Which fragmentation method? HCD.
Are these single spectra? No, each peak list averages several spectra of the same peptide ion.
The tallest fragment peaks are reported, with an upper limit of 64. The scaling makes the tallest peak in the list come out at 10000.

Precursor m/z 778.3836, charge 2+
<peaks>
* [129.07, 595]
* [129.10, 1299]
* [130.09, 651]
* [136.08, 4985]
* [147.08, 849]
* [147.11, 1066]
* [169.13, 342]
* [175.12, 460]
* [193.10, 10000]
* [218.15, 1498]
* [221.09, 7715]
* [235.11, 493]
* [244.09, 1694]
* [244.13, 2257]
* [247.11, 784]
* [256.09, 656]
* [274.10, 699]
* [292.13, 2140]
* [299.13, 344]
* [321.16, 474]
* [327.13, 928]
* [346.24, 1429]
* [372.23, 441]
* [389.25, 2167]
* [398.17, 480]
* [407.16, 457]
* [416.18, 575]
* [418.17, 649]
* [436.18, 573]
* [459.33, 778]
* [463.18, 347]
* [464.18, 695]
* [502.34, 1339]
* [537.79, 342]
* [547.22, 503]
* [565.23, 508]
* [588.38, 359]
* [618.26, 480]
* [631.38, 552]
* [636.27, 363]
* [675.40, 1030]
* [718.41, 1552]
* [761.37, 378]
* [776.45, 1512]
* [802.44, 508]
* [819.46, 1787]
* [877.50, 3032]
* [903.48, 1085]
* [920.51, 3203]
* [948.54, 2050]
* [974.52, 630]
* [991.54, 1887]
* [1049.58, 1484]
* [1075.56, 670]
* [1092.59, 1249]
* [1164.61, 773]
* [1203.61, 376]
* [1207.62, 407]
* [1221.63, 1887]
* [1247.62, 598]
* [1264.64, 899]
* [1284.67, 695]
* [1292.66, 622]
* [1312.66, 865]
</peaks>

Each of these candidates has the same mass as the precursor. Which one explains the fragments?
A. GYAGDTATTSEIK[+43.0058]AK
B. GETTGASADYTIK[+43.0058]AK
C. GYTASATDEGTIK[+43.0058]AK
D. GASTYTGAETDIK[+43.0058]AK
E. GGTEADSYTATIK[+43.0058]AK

A, peptide GYAGDTATTSEIK[+43.0058]AK. The b and y ions that match come to 17 for A, 4 for B, 5 for C, 6 for D and 6 for E.

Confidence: 99%
Annotated peaks: y1 at 147.11 | y2 at 218.15 | y3 at 389.25 | y4 at 502.34 | y5 at 631.38 | y6 at 718.41 | y7 at 819.46 | y8 at 920.51 | y9 at 991.54 | y10 at 1092.59 | y11 at 1207.62 | y12 at 1264.64 | b2 at 221.09 | b3 at 292.13 | b5 at 464.18 | b6 at 565.23 | b7 at 636.27 | y1-18 at 129.10 | y1-17 at 130.09 | y3-17 at 372.23 | y7-17 at 802.44 | y8-17 at 903.48 | y9-17 at 974.52 | y10-17 at 1075.56 | y10-18^2 at 537.79 | y12-17 at 1247.62 | b6-18 at 547.22 | b7-18 at 618.26 | a2 at 193.10 | a5 at 436.18 | internal-AG at 129.07 | internal-YA at 235.11 | internal-AGD at 244.09 | internal-GDT-18 at 256.09 | internal-GDT at 274.10 | internal-YAGD at 407.16 | Y immonium at 136.08